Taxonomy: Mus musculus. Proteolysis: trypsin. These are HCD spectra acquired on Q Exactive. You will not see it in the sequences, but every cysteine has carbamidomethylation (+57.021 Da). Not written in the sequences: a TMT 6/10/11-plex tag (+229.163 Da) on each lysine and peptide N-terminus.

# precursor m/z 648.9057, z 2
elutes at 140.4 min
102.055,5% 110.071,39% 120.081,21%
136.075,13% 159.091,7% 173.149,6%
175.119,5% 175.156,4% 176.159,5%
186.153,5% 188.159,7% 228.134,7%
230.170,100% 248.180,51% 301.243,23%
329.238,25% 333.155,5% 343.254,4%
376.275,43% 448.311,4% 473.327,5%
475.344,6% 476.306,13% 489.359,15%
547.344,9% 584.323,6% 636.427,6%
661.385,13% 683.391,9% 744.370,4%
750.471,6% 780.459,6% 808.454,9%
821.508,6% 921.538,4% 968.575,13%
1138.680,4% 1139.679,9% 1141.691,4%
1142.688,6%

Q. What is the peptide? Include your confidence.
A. VFANFLK, 0.99

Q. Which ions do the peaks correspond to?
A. 376.275 y1 +K; 489.359 y2 +L; 636.427 y3 +F; 750.471 y4 +N; 821.508 y5 +A; 968.575 y6 +F; 329.238 b1 +V; 476.306 b2 +F; 547.344 b3 +A; 661.385 b4 +N; 808.454 b5 +F; 921.538 b6 +L; 301.243 a1; 448.311 a2; 780.459 a5; 333.155 internal FAN; 120.081 F immonium; 230.170 whole tag

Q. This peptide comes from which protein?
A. Glucosaminyl-phosphatidylinositol-acyltransferase PIGW (Pigw, Q8C398), residues 112 to 118.

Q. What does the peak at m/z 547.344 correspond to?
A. The ion at m/z 547.344 is b3, corresponding to the first 3 residues (VFA), charge 1+.